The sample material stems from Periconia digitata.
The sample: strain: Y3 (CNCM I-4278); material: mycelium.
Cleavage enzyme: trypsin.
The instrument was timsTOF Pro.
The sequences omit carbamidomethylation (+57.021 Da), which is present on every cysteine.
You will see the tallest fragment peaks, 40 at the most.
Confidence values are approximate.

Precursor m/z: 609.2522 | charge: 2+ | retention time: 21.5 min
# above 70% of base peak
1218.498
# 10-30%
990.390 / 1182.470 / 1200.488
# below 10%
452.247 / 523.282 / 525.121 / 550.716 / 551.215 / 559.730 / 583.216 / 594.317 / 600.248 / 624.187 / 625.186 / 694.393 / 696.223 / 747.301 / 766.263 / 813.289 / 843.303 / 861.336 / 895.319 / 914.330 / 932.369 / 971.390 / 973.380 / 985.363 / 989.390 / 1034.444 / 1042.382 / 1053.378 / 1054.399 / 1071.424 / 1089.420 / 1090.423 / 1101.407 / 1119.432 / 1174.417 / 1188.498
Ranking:
- VEGADVAAFASK, carrying an iron(III) ion in place of three protons (+52.911 Da) at an undetermined site, probability 90%
Source protein: Glutamine synthetase (PDIGIT_LOCUS3313, A0A9W4XJ08)
Taxon: Periconia digitata
Neutral mass: 1216.490 Da
Matched peaks:
m/z 452.25: y4
m/z 523.28: y5
m/z 525.12: b5
m/z 550.72: y11-18^2
m/z 551.22: y11-17^2
m/z 559.73: y11^2
m/z 594.32: y6
m/z 600.25: p-18^2
m/z 624.19: b6
m/z 766.26: b8
m/z 861.34: y8
m/z 895.32: b9-18
m/z 932.37: y9
m/z 971.39: y10-18
m/z 989.39: y10
m/z 1053.38: b11-18
m/z 1101.41: y11-17